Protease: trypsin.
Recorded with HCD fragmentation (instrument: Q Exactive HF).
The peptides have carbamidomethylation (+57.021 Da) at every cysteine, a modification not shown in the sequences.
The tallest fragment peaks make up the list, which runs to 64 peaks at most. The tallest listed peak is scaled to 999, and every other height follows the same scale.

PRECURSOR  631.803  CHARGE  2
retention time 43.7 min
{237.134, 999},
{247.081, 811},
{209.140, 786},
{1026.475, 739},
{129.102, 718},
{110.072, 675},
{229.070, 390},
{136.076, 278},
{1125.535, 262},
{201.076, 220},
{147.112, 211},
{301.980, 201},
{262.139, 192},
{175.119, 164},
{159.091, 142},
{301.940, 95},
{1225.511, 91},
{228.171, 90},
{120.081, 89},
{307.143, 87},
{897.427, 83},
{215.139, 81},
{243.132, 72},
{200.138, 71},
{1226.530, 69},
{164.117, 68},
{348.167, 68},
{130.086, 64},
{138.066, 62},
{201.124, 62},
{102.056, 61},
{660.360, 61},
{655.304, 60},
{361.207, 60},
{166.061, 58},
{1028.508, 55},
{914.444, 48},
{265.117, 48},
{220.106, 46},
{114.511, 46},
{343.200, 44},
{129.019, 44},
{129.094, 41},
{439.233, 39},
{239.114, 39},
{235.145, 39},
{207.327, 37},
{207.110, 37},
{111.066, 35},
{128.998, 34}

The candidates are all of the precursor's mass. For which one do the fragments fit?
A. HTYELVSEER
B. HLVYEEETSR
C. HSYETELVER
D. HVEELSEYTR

Best fit: D
Ion types: b and y; matched: 3 for A, 2 for B, 2 for C and 8 for D.

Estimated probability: 99%
Interpreted peaks: 237.134 [b2], 209.140 [a2], 1026.475 [y8], 110.072 [imm H], 136.076 [imm Y], 1125.535 [y9], 175.119 [y1], 897.427 [y7], 215.139 [EL-CO internal], 243.132 [EL internal], 348.167 [b6++], 201.124 [LS internal], 102.056 [imm E], 655.304 [y5], 265.117 [YT internal], 439.233 [y3]